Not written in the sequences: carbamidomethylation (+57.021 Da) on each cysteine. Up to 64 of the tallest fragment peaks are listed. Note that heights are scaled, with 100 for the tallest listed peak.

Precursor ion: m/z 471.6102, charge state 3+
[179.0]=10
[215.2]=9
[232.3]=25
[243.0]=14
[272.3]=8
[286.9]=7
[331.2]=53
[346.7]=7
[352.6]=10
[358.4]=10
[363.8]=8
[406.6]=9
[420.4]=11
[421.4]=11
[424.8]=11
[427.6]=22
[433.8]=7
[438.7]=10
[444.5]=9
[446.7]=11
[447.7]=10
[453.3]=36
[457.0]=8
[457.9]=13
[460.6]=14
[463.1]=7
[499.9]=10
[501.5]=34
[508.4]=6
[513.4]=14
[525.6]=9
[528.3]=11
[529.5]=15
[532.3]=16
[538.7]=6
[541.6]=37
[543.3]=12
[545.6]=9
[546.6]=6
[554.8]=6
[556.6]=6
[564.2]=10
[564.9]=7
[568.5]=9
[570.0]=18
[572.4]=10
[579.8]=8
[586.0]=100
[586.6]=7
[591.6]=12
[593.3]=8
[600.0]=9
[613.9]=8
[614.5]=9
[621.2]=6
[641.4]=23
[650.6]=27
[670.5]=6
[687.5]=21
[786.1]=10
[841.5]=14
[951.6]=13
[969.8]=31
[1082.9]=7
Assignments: y2 = 232.3, y3 = 331.2, y4 = 444.5, y5 = 501.5, y6 = 572.4, y6++ = 286.9, y7 = 687.5, y10++ = 529.5, y11++ = 586.0, y12++ = 650.6, b6++ = 363.8, b7 = 841.5, b9 = 969.8, b10 = 1082.9, b10++ = 541.6, b11++ = 591.6, y7-NH3 = 670.5, b9-H2O = 951.6, a2 or y2-NH3 = 215.2, b4++ or b2 = 243.0
Sequences that fit:
1. IEIKELDAGIVGR - 99%
PTMs: none
Molecular formula: C62H109N17O20
Theoretical neutral mass: 1411.8035 Da
Precursor error: +3.7 ppm
Explained intensity: 49%
Cleavages seen: 9 of 12
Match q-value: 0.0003
Order taken from the database: K4-L6, G12-R13

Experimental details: Bacteroid proteomes of near isogenic Rhizobium leguminosarum strains were compared between pea nodules (bv. viciae A34) and common bean nodules (bv. phaseoli 4292). Absolute protein abundance was measured with a Hi3 spike-in standard, using three biological replicates each run three times. Sample conditions: material: root nodule bacteroids. Peptides were generated by digestion with trypsin. MS2 spectra: CID, acquired on LTQ Orbitrap. Expect fragment mass errors of up to 0.5 m/z.